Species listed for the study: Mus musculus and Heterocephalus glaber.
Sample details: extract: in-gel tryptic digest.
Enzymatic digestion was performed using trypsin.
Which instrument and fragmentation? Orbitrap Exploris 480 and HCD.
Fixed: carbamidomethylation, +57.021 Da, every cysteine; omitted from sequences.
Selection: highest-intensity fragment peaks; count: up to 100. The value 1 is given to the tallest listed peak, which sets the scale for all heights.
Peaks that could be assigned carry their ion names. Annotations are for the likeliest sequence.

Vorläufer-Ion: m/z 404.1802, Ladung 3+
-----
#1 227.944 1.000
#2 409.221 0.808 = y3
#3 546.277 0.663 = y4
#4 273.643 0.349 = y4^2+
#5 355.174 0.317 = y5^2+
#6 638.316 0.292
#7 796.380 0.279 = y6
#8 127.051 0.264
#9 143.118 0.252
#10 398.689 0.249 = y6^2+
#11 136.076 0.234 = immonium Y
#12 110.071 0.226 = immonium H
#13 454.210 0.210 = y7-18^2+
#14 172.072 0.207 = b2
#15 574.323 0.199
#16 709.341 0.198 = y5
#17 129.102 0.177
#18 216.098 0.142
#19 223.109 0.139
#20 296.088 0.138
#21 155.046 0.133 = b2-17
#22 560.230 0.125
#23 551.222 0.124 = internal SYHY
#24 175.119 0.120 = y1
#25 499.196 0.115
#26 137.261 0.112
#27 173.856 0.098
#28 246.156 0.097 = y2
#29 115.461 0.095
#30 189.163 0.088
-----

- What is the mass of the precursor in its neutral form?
  Using (m/z − 1.00728) × 3, the mass is 1209.519 Da.

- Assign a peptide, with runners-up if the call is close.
  GNNESYHYAR, almost certain

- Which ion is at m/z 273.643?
  m/z 273.643: y4^2+, the last 4 residues (HYAR), charge 2+.

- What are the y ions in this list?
  y1, y2, y3, y4, y5 and y6.